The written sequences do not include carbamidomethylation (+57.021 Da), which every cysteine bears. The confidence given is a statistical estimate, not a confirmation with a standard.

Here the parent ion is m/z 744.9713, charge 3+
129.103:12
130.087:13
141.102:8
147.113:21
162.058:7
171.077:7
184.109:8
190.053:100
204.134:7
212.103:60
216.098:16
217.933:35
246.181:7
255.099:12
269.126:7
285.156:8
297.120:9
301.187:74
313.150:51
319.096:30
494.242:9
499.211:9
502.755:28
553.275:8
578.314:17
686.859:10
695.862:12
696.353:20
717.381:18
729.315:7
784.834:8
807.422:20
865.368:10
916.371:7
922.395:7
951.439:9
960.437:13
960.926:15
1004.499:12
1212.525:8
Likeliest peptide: (+42.01)-M(+15.99)EANGSQGTSGSANDSQHDPGK [0.99]
PTMs: acetylation on the N-terminus and oxidation on M1; Chemical formula: C85H133N29O40S; Monoisotopic mass: 2231.8985 Da; Error: -2.9 ppm; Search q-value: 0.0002; Organism: Homo sapiens; Neutral mass: 2231.892 Da; Order taken from the database: G5-Q7, G8-S10, G11-Q17, H18-D19
Annotated peaks:
129.103:12 <y(1)-H2O>
130.087:13 <y(1)-NH3>
141.102:8 <unknown>
147.113:21 <y(1)>
162.058:7 <a(1)>
171.077:7 <unknown>
184.109:8 <unknown>
190.053:100 <b(1)>
204.134:7 <y(2)>
212.103:60 <unknown>
216.098:16 <int. SQ>
217.933:35 <unknown>
246.181:7 <unknown>
255.099:12 <b(2)-CH4SO>
269.126:7 <unknown>
285.156:8 <unknown>
297.120:9 <unknown>
301.187:74 <y(3)>
313.150:51 <unknown>
319.096:30 <b(2)>
494.242:9 <unknown>
499.211:9 <unknown>
502.755:28 <unknown>
553.275:8 <y(5)>
578.314:17 <unknown>
686.859:10 <unknown>
695.862:12 <unknown>
696.353:20 <unknown>
717.381:18 <unknown>
729.315:7 <y(15)++>
784.834:8 <y(16)-NH3++>
807.422:20 <unknown>
865.368:10 <y(18)++>
916.371:7 <unknown>
922.395:7 <y(19)++>
951.439:9 <unknown>
960.437:13 <unknown>
960.926:15 <unknown>
1004.499:12 <unknown>
1212.525:8 <y(12)>

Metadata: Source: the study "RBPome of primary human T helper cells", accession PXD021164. The origin of the sample is Homo sapiens. The study maps RNA-binding proteins (the RBPome) of primary T helper cells by UV crosslinking followed by oligo-dT RNA interactome capture and orthogonal organic phase separation. This human RNA interactome capture subset compares UV-crosslinked with non-crosslinked CD4+ T cell blasts cultured under TH0 conditions from separate donors, plus one induced regulatory T cell sample. Sample details: material: CD4+ T helper cells (TH0 culture); treatment: UV crosslinking; extract: oligo-dT RNA interactome capture eluate, RNase treated. The proteins were cleaved with trypsin. These are HCD spectra acquired on Q Exactive HF.